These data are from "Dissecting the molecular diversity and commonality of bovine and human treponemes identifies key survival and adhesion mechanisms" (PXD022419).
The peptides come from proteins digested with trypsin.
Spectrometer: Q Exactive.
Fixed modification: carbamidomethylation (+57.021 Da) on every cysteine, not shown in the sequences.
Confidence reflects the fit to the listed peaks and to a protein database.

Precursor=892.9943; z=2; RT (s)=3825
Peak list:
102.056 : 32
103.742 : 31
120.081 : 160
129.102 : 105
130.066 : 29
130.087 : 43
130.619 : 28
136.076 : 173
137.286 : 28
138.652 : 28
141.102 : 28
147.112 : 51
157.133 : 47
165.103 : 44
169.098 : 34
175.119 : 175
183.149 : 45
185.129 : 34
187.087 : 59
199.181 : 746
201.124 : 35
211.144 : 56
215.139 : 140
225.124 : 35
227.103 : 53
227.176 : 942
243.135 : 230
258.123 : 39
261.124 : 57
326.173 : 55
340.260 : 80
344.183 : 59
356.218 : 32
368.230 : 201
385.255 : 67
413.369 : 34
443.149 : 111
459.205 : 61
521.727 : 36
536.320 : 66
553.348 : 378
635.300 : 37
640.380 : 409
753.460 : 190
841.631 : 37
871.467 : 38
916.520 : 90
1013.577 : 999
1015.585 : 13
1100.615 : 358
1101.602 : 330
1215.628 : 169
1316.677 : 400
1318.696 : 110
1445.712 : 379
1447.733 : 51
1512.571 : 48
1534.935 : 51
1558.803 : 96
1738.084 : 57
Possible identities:
1. LLLETDSPYLSPAPLR: 0.99
Modified residues: none | Chemical formula: C82H133N19O25 | Calculated mass: 1783.9720 Da | Precursor mass error: +1.1 ppm | Matched intensity: 80% | Bond coverage: 12 of 15 | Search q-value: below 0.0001 | Neutral mass: 1783.974 Da | Order taken from the database: P12-A13, P14-L15
Assigned peaks:
1013.58	y9+
227.18	b2+
199.18	a2+
640.38	y6+
1316.68	y12+
1445.71	y13+
553.35	y5+
1100.62	y10+
243.14	internal LE
368.23	y3-NH3+
753.46	y7+
175.12	y1+
136.08	Imm-Y
1215.63	y11+
215.14	internal LE-CO
1558.80	y14+
916.52	y8+
340.26	b3+
385.26	y3+
536.32	y5-NH3+
459.21	internal LETD
344.18	internal LET
261.12	internal PY
211.14	internal PL
326.17	internal LET-H2O
183.15	internal PL-CO
225.12	internal LE-H2O
201.12	internal LS
169.10	internal PA
356.22	internal LLE
102.06	Imm-E
141.10	internal PA-CO